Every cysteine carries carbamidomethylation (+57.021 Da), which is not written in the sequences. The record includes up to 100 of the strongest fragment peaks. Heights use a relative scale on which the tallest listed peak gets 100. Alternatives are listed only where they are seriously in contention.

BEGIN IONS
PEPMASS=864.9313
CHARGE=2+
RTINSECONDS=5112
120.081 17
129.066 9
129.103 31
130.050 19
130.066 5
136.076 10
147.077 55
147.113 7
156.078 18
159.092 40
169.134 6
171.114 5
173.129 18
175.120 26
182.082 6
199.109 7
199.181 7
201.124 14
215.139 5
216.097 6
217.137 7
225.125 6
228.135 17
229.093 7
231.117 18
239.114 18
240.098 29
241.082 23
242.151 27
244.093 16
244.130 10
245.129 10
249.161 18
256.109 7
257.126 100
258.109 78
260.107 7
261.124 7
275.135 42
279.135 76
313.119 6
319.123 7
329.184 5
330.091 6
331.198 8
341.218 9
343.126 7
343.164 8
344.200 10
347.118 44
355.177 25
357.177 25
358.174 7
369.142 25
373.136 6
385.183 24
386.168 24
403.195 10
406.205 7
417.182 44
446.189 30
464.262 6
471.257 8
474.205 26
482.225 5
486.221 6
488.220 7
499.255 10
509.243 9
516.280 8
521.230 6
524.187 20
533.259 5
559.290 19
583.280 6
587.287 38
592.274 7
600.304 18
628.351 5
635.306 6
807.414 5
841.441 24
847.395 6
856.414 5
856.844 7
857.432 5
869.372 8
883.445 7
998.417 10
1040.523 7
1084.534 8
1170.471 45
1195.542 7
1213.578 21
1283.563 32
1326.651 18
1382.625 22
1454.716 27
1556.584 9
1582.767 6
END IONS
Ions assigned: y1 at 147.077, y2 at 275.135, y3 at 403.195, y4 at 516.280, y13 2+ at 807.414, b2 at 244.130, b3 at 358.174, b4 at 471.257, b5 at 600.304, b7 at 841.441, b9 at 1084.534, b10 at 1213.578, b11 at 1326.651, b12 at 1454.716, b13 at 1582.767, y1-H2O at 129.066, y1-NH3 at 130.050, y2-H2O at 257.126, y2-NH3 at 258.109, y3-H2O at 385.183, y3-NH3 at 386.168, y4-NH3 at 499.255, b5-NH3 at 583.280, precursor-NH3 2+ at 856.414, internal-NIE at 357.177, internal-NEE at 373.136, internal-LNEE at 486.221
Likeliest peptide: DKNIEQLNEELQQQ - 99%
Chemical formula: C71H117N21O29
Monoisotopic mass: 1727.8326 Da
Explained intensity: 35%
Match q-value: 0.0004
From protein: Myosin motor domain-containing protein (NEMVEDRAFT_v1g60683, A7RUF8)
Residues: 254-267
Organism: Nematostella vectensis
Neutral mass: 1727.848 Da
Specificity: one end was not made by the enzyme
Stretches of unproven order: Q6-L7, N8-E9

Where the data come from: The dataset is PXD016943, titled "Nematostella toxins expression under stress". Sample source (organism): Nematostella vectensis. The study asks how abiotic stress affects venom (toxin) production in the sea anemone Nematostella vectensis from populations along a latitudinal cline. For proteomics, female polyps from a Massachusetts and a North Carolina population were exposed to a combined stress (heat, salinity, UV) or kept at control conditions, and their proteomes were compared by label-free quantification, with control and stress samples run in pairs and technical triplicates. Experimental condition: material: whole polyps (3 females pooled); strain: North Carolina population; treatment: control (20 °C, normal conditions). The proteins were cleaved with trypsin. Acquisition details: instrument Q Exactive, fragmentation HCD.